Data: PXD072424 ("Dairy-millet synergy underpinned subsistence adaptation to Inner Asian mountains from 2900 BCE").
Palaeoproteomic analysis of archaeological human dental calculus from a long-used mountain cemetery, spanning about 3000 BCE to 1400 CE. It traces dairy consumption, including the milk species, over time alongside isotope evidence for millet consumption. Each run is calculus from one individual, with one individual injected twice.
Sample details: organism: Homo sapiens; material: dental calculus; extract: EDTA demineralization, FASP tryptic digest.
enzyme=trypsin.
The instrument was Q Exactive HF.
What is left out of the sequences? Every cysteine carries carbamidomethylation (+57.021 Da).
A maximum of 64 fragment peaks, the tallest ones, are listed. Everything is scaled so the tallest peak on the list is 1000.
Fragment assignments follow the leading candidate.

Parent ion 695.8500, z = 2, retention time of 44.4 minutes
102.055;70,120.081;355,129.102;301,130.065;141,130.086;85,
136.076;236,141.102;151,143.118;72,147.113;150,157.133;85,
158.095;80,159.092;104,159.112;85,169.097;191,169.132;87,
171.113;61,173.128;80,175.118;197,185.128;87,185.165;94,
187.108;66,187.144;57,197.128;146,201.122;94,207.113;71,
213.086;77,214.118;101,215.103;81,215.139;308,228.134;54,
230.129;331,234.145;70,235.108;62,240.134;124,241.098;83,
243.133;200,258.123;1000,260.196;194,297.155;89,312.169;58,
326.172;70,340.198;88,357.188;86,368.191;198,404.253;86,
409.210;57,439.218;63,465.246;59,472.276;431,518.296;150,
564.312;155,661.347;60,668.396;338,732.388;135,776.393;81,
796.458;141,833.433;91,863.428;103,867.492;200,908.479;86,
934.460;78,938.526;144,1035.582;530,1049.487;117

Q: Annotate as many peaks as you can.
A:
147.11	y1 +K
234.15	y2 +S
404.25	y4 +GI
661.35	y7 +DAA
732.39	y8 +A
863.43	y9 +M
934.46	y10 +A
1049.49	y11 +D
243.13	b2 +EL
129.10	y1-H2O
130.09	y1-NH3
439.22	b4-H2O
102.06	a1
215.14	a2

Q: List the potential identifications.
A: ELVDAMADAAGISK
Estimated confidence: 0.99

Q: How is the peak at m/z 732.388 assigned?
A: m/z 732.388 corresponds to y8, i.e. the last 8 residues (ADAAGISK), charge 1+.

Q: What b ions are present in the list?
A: b2.